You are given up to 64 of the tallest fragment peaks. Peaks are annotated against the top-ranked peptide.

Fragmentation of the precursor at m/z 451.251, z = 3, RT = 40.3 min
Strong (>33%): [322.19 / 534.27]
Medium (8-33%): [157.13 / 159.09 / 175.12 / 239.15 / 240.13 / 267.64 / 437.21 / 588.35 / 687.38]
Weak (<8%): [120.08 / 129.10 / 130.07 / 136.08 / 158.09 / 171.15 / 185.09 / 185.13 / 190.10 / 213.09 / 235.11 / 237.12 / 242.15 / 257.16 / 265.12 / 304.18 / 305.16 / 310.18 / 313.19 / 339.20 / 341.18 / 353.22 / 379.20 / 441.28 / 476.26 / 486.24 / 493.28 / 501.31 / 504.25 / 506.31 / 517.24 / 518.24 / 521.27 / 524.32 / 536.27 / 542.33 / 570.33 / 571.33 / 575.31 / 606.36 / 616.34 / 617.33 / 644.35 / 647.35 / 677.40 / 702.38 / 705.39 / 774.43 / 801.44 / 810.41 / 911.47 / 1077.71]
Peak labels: 120.08 immonium F; 136.08 immonium Y; 158.09 y1-NH3+; 175.12 y1+; 185.09 internal PD-CO; 213.09 internal PD; 237.12 internal TY-CO; 265.12 internal TY; 267.64 y4++; 304.18 y2-H2O+; 305.16 y2-NH3+; 322.19 y2+; 437.21 y3+; 517.24 y4-NH3+; 534.27 y4+; 542.33 b4+; 647.35 y5+; 687.38 b5-H2O+; 810.41 y6+; 911.47 y7+
Peptide candidates:
  (carb)-KLRTYLPDFR: 90%
Modifications: carbamylation on the N-terminus
Monoisotopic mass: 1350.7408 Da
Bonds covered: 7 of 9
Protein match: GDP-L-fucose synthase (GFUS, Q13630)
Protein positions: 288-297
Observed mass: 1350.731 Da
Order not fixed by the main ion series: K1-R3

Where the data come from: Derived from Homo sapiens. Ions fragmented via HCD.